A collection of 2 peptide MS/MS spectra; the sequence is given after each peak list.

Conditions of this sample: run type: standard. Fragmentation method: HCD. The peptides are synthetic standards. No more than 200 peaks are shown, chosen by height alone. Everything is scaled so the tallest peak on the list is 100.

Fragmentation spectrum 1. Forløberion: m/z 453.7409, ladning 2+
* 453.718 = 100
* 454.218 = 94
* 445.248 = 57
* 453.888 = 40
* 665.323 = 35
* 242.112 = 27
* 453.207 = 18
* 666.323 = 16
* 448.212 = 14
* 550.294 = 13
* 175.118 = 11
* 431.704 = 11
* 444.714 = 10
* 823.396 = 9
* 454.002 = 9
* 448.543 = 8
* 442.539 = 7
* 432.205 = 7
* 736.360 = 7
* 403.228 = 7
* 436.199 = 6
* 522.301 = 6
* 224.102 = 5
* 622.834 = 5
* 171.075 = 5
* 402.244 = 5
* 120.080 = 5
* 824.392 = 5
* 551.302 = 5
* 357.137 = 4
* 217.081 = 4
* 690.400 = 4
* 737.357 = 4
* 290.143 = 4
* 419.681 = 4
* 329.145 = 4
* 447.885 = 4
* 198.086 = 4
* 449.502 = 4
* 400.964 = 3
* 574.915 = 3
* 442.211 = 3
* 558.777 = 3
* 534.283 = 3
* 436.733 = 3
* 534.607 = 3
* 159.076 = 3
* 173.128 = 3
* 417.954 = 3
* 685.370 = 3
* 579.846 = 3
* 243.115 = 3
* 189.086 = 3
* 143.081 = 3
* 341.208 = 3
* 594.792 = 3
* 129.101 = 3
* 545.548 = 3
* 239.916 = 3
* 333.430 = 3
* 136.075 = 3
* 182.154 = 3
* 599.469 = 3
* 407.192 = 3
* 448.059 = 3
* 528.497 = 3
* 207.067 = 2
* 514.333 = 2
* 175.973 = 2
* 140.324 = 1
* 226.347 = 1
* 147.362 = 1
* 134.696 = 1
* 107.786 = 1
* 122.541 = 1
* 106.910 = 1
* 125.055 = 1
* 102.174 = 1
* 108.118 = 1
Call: QLDIFDR
Confidence: high
Formula: C40H63N11O13
Ion assignments:
* 120.080 = imm F
* 175.118 = y1
* 290.143 = y2
* 550.294 = y4
* 551.302 = y4 isotope
* 665.323 = y5
* 666.323 = y5 isotope

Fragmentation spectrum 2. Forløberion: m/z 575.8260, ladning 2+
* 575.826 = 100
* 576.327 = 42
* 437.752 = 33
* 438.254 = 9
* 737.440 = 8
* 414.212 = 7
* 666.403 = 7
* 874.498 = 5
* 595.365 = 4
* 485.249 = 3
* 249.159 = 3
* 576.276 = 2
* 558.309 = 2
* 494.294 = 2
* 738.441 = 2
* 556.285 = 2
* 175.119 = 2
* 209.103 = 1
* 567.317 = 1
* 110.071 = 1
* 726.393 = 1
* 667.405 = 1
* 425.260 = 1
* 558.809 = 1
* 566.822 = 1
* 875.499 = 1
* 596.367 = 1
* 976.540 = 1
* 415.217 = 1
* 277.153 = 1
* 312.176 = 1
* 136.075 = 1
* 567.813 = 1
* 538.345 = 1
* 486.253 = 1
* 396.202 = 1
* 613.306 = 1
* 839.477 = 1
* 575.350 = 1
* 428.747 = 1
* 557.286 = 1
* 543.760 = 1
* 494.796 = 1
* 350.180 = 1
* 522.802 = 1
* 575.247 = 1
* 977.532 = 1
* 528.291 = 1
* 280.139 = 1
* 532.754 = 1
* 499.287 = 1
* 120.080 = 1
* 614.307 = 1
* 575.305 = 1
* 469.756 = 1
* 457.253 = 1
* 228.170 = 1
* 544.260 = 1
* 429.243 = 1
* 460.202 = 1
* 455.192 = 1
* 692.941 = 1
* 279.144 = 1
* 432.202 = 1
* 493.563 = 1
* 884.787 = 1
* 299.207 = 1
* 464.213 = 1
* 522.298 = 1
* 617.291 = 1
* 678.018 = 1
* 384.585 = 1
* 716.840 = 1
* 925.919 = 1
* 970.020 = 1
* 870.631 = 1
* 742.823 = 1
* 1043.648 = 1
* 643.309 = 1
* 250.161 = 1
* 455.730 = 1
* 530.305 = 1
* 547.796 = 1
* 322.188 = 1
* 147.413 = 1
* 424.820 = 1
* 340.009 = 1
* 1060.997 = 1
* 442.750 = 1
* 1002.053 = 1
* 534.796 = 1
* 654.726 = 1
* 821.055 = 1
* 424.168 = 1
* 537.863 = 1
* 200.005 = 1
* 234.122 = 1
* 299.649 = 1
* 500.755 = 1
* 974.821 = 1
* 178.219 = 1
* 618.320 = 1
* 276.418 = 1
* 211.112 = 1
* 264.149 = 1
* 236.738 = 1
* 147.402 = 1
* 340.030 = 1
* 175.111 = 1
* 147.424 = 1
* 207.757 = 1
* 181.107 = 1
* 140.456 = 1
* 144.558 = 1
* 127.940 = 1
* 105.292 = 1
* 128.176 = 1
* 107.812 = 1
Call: YIHAAGIIHR
Confidence: very high
Formula: C53H83N17O12
Ion assignments:
* 110.071 = imm H
* 136.075 = imm Y
* 175.119 = y1
* 181.107 = internal HA-CO
* 209.103 = internal HA
* 249.159 = a2
* 250.161 = a2 isotope
* 277.153 = b2
* 280.139 = internal HAA
* 312.176 = y2
* 322.188 = internal IHA
* 396.202 = b3-H2O
* 414.212 = b3
* 415.217 = b3 isotope
* 425.260 = y3
* 429.243 = y8-NH3²⁺
* 437.752 = y8²⁺
* 438.254 = y8²⁺ isotope
* 457.253 = a4
* 485.249 = b4
* 486.253 = b4 isotope
* 494.294 = y9²⁺
* 494.796 = y9²⁺ isotope
* 528.291 = a5
* 538.345 = y4
* 556.285 = b5
* 557.286 = b5 isotope
* 566.822 = p-H2O²⁺
* 567.317 = p-NH3²⁺
* 575.826 = p²⁺
* 576.327 = p²⁺ isotope
* 595.365 = y5
* 596.367 = y5 isotope
* 613.306 = b6
* 614.307 = b6 isotope
* 666.403 = y6
* 667.405 = y6 isotope
* 726.393 = b7
* 737.440 = y7
* 738.441 = y7 isotope
* 839.477 = b8
* 874.498 = y8
* 875.499 = y8 isotope
* 976.540 = b9